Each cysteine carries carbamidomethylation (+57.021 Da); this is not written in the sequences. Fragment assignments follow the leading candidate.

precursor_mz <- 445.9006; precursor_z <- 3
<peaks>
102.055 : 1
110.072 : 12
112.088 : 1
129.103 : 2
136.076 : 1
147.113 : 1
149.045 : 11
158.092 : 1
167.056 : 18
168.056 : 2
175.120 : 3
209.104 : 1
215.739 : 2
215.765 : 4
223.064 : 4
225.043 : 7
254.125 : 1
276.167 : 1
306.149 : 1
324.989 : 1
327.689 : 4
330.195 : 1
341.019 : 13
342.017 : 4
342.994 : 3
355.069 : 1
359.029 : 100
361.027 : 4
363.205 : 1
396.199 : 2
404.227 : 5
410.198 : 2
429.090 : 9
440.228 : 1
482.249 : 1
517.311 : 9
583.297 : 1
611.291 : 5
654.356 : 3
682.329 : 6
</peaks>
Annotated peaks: 175.120 = y1 | 276.167 = y2 | 404.227 = y3 | 517.311 = y4 | 327.689 = y5++ | 363.205 = y6++ | 482.249 = b4 | 611.291 = b5 | 306.149 = b5++ | 682.329 = b6 | 410.198 = b7++ | 158.092 = y1-NH3 | 254.125 = b2-NH3 | 583.297 = a5 | 440.228 = precursor-NH3+++ | 102.055 = immonium E | 110.072 = immonium H | 112.088 = immonium R-NH3
Candidate: NRPNEAHLQTR
Confidence in the match: 99%
PTMs: none
Molecular formula: C54H90N22O18
Explained intensity: 23%
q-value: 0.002
Specificity: one end was not made by the enzyme
Residues whose order the peaks leave open: N1-N4

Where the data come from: Peptides were generated by digestion with trypsin. MS2 spectra: HCD, acquired on Q Exactive HF-X.